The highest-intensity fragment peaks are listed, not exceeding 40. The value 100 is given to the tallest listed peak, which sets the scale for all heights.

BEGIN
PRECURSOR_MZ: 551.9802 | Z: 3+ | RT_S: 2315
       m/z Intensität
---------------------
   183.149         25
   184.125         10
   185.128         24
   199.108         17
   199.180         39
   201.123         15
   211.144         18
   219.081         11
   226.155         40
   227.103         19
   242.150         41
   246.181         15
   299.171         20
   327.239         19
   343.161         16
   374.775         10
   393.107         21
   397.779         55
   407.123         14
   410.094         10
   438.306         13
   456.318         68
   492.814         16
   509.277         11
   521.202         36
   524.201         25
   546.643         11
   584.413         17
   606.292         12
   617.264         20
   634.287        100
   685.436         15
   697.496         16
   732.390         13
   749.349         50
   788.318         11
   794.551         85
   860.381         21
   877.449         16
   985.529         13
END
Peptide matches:
  KM(diox)NDLPEPLKPLVK [85%]
Formula: C74H128N18O22S
Calculated mass: 1652.9171 Da
Precursor mass error: +1.0 ppm
Intensity explained: 61%
Organism: Chlorobaculum tepidum
Observed mass: 1652.919 Da
Residues whose order the peaks leave open: K1-D4, P6-E7, P11-L12, V13-K14
Fragment assignments: 634.287 b5, 794.551 y7, 456.318 y4, 397.779 y7++, 226.155 internal KP, 521.202 b4, 183.149 internal LP-CO, 393.107 internal M(diox)ND, 860.381 b7, 617.264 b5-NH3, 227.103 internal PE, 211.144 internal LP, 584.413 y5, 199.108 internal PE-CO, 697.496 y6, 343.161 internal NDL, 246.181 y2, 438.306 y4-H2O, 606.292 a5

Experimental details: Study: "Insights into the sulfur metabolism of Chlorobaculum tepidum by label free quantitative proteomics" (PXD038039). Sample source (organism): Chlorobaculum tepidum TLS. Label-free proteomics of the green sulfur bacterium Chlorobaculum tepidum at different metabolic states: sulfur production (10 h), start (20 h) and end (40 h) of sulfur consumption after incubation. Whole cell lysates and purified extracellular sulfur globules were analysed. The sample: material: extracellular sulfur globules; time: 20 hours post incubation. Digestion enzyme: trypsin. Method used for fragmentation: HCD.